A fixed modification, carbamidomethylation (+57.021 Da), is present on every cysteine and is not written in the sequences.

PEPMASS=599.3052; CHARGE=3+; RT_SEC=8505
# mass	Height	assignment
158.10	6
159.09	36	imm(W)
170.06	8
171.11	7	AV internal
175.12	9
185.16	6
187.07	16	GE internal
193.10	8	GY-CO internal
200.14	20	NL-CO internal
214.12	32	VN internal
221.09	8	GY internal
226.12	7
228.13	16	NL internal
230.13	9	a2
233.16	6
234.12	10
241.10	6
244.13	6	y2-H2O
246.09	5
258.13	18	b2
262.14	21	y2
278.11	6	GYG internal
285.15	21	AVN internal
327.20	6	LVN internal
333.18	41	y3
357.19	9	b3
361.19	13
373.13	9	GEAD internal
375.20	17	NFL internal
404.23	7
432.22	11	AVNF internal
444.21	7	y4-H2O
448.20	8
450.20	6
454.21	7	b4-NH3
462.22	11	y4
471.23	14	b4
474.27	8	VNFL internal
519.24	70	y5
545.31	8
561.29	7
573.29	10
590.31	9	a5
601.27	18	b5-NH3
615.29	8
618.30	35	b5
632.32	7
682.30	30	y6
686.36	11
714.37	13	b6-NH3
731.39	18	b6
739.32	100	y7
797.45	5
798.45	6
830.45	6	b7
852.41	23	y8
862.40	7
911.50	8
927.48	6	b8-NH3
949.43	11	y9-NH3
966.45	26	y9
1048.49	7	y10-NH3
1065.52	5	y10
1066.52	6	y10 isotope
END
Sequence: WAVNFLVNLGYGEADK
Estimated probability: 99%
PTMs: none
Elemental formula: C84H122N20O24
Calculated mass: 1794.8941 Da
Matched intensity: 81%
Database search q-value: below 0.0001
Protein: Putative NADH dehydrogenase/NAD(P)H nitroreductase Rmet_1009 (rutE, Q1LPN1)
Location: 163-178
Species: Cupriavidus metallidurans

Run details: Species: Cupriavidus metallidurans CH34. Recorded for this sample: medium: Tris-buffered mineral salt medium with sodium gluconate. For digestion, trypsin was used. The spectra come from Orbitrap Exploris 480, and fragmentation was by HCD.